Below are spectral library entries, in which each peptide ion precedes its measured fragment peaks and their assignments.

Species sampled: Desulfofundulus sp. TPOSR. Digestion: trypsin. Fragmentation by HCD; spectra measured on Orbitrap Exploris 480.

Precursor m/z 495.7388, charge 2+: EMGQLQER
730.387(1000) y6+|545.307(648) y4+|432.222(440) y3+|438.231(339)|167.082(332)|
316.687(282)|233.097(282) a2+|175.120(262) y1+|186.088(247) int. GQ|185.093(229)|
304.163(209) y2+|675.308(202)|713.362(199) y6-NH3+|317.129(192) int. MGQ|477.255(189)|
129.103(183)|696.344(175)|243.081(158) b2-H2O+|428.161(120) b4-H2O+|419.242(102)|
546.303(101)|656.337(100) y5-NH3+|673.371(96) y5+|147.114(94)|218.152(92)|
410.207(92)|415.196(88) y3-NH3+|215.086(87)|348.674(87)|110.072(82)|
678.334(82)|101.072(79) Imm-Q|299.142(77)|467.273(70)|357.183(70) y6-NH3++|
104.053(68) Imm-M|102.056(63) a1+|136.076(61)|182.082(61)|487.234(61)
Confidence in the match: 0.99

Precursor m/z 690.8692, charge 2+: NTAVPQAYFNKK
995.535(1000) y8+|216.099(741) b2+|287.136(476) b3+|498.271(201) y8++|269.126(143) b3-H2O+|
782.492(109)|259.141(108) a3+|386.206(104) b4+|895.505(102)|129.103(98) y1-H2O+|
1094.604(92) y9+|849.428(87)|770.422(84) y6+|188.104(83) a2+|1165.643(78) y10+|
978.514(77) y8-NH3+|198.088(77) b2-H2O+|226.120(60) int. PQ|297.157(60) int. PQA|536.320(58) y4+|
147.113(57) y1+|758.448(51)|659.377(50)|699.386(50) y5+|623.354(49)|
1184.639(49)|1055.581(46)|284.162(44)|607.289(43) int. PQAYF|373.214(40)|
389.251(40) y3+|546.290(39)|241.131(39)|171.150(38)|1008.588(38)|
460.223(36) int. PQAY|171.077(36)|130.087(34) y1-NH3+|1079.623(33)|110.072(33)
Confidence in the match: 0.99

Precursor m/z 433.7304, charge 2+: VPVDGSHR
384.195(1000) y7++|571.260(717) y5+|670.329(512) y6+|169.134(395) a2+|197.129(243) b2+|
456.233(231) y4+|767.381(227) y7+|129.103(132)|175.120(115) y1+|542.820(65)|
312.154(58) int. PVD|680.424(44)|375.190(38) y7-H2O++|531.294(37)|335.669(34) y6++|
517.276(34)|402.249(32)|186.124(31)|679.403(31)|120.081(25)|
554.233(21) y5-NH3+|630.358(19)|542.313(19)|664.358(19)|606.359(18)|
494.286(18)|110.072(17) Imm-H|143.118(17)|701.398(16)|136.076(16)|
653.308(15) y6-NH3+|334.180(15)|670.181(15)|147.113(15)|104.053(14)|
520.311(14)|551.366(14)|411.226(14) b4+|771.448(14)|169.153(13)
Confidence in the match: 0.99

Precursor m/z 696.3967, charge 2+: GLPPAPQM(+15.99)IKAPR
611.345(1000) y11++|579.345(483) y11-CH4SO++|1124.628(123) y10+|956.539(106) y8+|266.151(90) int. PPA|
562.818(86) y10++|1060.631(81) y10-CH4SO+|892.540(68) y8-CH4SO+|659.412(67)|478.772(66) y8++|
129.103(53)|560.343(50)|143.118(47) a2+|136.076(41)|227.104(41)|
355.162(40)|120.081(38)|157.134(38)|461.274(37)|530.818(37) y10-CH4SO++|
446.774(35) y8-CH4SO++|772.498(34)|1027.579(33) y9+|185.129(31)|275.171(28)|
602.841(28)|514.291(27) y9++|268.167(26) b3+|101.071(25) Imm-Q|602.339(24)|
171.114(24) b2+|175.120(24) y1+|199.109(23)|272.173(22) y2+|195.112(22) int. PP|
1221.683(21) y11+|242.151(20)|343.207(20) y3+|963.573(20) y9-CH4SO+|829.951(20)
Confidence in the match: 0.95

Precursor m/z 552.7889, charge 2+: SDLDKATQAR
253.094(1000)|852.534(609)|509.285(606)|244.166(589)|110.072(541)|
129.103(383)|546.301(376) y5+|609.375(343)|861.465(268)|789.424(239) y7+|
503.753(239)|660.385(227)|674.399(196) y6+|451.760(178) y8++|544.287(169)|
181.109(166)|475.267(147) y4+|226.157(139)|535.299(125)|919.466(109)|
967.555(105)|175.120(103) y1+|203.067(99) b2+|395.216(97) y7++|790.413(95)|
147.114(92)|581.378(87)|833.471(86)|337.703(86) y6++|804.442(85)|
1006.499(84)|543.808(82)|460.237(81)|508.314(75)|453.285(75)|
244.132(68)|426.771(68)|577.273(67)|435.241(67)|510.303(66)
Confidence in the match: 0.99